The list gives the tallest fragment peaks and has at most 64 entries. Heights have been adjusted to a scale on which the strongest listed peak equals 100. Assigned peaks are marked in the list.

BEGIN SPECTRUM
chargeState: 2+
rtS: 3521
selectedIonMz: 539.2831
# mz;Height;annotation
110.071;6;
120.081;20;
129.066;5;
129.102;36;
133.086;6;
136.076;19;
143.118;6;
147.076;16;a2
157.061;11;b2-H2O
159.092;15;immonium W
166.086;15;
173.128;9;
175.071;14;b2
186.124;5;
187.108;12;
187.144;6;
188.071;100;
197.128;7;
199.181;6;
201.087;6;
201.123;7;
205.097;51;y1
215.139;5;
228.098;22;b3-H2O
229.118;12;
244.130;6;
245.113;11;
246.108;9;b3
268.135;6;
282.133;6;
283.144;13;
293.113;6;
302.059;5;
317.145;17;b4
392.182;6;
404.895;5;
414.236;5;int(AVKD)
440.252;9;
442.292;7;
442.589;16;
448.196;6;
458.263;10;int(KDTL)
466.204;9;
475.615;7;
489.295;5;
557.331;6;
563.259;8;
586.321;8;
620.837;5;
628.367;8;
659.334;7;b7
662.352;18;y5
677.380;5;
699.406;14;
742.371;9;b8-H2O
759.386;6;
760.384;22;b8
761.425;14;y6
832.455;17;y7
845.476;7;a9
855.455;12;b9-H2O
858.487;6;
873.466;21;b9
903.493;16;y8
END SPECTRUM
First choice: SSAAVKDTLW, confident
Modified residues: none; Elemental formula: C48H76N12O16; Calculated mass: 1076.5502 Da; Precursor error: +1.3 ppm; Matched intensity: 40%; Bonds covered: 7 of 9; From protein: Erbin (ERBIN, Q96RT1); Protein positions: 983-992; Observed mass: 1076.552 Da; Residues the ladder does not order: K6-D7

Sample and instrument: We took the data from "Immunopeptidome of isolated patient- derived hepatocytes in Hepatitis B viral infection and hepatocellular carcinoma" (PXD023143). The biological material was derived from Homo sapiens. Sample conditions: extract: HLA-I bound peptides (immunoprecipitation). Note that the peptides were measured with no protease digestion. The measurements used Orbitrap Fusion Lumos as the mass spectrometer and HCD for fragmentation.